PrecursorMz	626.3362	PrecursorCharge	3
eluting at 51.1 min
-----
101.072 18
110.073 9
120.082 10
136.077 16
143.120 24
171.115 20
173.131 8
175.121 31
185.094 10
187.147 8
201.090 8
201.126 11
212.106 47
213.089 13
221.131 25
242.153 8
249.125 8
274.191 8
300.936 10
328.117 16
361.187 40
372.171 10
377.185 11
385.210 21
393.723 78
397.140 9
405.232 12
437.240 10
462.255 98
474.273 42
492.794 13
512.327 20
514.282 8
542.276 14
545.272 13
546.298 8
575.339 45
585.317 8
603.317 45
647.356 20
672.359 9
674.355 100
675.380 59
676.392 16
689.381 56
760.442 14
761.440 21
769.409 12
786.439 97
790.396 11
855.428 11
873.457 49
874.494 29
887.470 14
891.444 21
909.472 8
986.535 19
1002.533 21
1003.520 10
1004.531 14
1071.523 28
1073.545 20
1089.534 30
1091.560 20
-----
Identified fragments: 175.121 [y1] | 274.191 [y2] | 405.232 [y3] | 462.255 [y4] | 575.339 [y5] | 689.381 [y6] | 786.439 [y7] | 393.723 [y7^2] | 873.457 [y8] | 437.240 [y8^2] | 171.115 [b2] | 242.153 [b3] | 542.276 [b5] | 790.396 [b7] | 891.444 [b8] | 1004.531 [b9] | 1091.560 [b10] | 672.359 [y6-NH3] | 769.409 [y7-NH3] | 385.210 [y7-NH3^2] | 986.535 [b9-H2O] | 1073.545 [b10-H2O] | 143.120 [a2] | 514.282 [a5] | 173.131 [int(LS-CO)] | 185.094 [int(SP)] | 201.126 [int(LS)] | 212.106 [int(PN)] | 221.131 [int(FT-CO)] | 249.125 [int(FT)] | 372.171 [int(AYH)] | 110.073 [imm(H)] | 120.082 [imm(F)] | 136.077 [imm(Y)]
What it could be:
1. VAAYHFTTLSPNIGMVR (confident)
Theoretical neutral mass: 1875.9665 Da
Observed mass: 1875.987 Da
Stretches of unproven order: V1-A2, Y4-H5, F6-T7
Likely co-fragmented peptide: LRLEYPDDSLAELGER, charge 3, m/z 625.99; its peaks: 361.187 [y3] | 474.273 [y4] | 512.327 [b4] | 603.317 [y5] | 674.355 [y6] | 887.470 [b7] | 1089.534 [b9]

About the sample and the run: Recorded for this sample: material: bacterial cells; medium: meat simulation medium; time: exponential growth phase. Proteolysis: trypsin. MS2 spectra: HCD, acquired on Q Exactive HF-X.